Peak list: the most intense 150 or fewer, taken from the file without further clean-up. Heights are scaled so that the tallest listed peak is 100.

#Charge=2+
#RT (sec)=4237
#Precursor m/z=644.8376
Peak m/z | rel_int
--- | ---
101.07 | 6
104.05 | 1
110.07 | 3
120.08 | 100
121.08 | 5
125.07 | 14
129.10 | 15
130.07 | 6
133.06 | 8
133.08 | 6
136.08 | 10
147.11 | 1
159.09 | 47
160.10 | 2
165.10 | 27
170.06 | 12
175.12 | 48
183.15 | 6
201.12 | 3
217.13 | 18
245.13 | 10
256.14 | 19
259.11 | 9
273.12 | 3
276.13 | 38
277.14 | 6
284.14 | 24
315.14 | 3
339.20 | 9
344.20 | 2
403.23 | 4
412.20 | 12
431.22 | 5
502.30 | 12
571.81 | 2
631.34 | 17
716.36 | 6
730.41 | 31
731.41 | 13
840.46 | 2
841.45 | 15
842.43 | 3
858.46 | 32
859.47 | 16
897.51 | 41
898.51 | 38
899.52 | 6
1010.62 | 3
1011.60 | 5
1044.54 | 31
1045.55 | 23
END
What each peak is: 175.12 -> y1; 403.23 -> y3; 502.30 -> y4; 631.34 -> y5; 730.41 -> y6; 858.46 -> y7; 1044.54 -> y8; 245.13 -> b2; 273.12 -> y2-NH3; 840.46 -> y7-H2O; 841.45 -> y7-NH3; 217.13 -> a2; 256.14 -> int(PW-CO); 284.14 -> int(PW); 315.14 -> int(WQ); 412.20 -> int(PWQ); 101.07 -> Imm-Q; 120.08 -> Imm-F; 159.09 -> Imm-W; 121.08 -> Imm-F isotope; 160.10 -> Imm-W isotope; 731.41 -> y6 isotope; 859.47 -> y7 isotope; 1045.55 -> y8 isotope
Best hit: FPWQVEVIDR
Match confidence: near certain, 99%
Formula: C61H89N15O16
Calculated mass: 1287.6612 Da
Bonds covered: 7 of 9
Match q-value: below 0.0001

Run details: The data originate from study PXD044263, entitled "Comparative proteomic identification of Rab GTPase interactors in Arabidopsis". The sample derives from Arabidopsis thaliana. The proteins were cleaved with trypsin. Source instrument: Q Exactive.